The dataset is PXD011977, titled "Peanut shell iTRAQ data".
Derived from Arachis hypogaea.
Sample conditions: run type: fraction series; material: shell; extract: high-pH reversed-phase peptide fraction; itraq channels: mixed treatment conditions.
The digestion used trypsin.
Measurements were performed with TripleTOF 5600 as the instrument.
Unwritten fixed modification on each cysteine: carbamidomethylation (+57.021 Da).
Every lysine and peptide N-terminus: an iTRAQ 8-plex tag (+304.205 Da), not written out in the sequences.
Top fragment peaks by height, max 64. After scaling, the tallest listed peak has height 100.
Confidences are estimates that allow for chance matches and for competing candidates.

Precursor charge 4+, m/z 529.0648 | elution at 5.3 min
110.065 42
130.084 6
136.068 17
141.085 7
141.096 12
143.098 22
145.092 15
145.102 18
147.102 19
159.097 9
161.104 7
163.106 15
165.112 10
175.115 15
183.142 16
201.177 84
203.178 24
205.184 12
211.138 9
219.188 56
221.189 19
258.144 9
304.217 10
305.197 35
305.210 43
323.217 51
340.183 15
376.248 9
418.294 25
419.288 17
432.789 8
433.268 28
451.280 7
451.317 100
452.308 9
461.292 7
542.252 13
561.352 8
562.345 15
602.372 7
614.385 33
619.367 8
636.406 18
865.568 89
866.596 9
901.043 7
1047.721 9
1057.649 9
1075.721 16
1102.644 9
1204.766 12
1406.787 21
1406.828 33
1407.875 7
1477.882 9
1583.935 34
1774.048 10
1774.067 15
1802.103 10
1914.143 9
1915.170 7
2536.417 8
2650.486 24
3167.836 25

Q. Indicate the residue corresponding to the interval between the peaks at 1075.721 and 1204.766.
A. The interval measures 129.045 and matches glutamate (E), residue mass 129.043.

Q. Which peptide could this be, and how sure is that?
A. QKPLESDAGQK
Match confidence: 99%
Other possibilities: none

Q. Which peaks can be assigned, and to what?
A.
542.252 → int. PLESD
636.406 → y3
1047.721 → a4
1075.721 → b4
1204.766 → b5
1406.828 → b7

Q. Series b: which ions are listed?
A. b4, b5 and b7.

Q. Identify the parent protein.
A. Succinate dehydrogenase [ubiquinone] flavoprotein subunit, mitochondrial (Ahy_Scaffold1g106774, A0A444WS55), residues 471 to 481 (not unique: other genes encoding it, 1).

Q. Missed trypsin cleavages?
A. Count: 0.

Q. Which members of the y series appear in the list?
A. y3.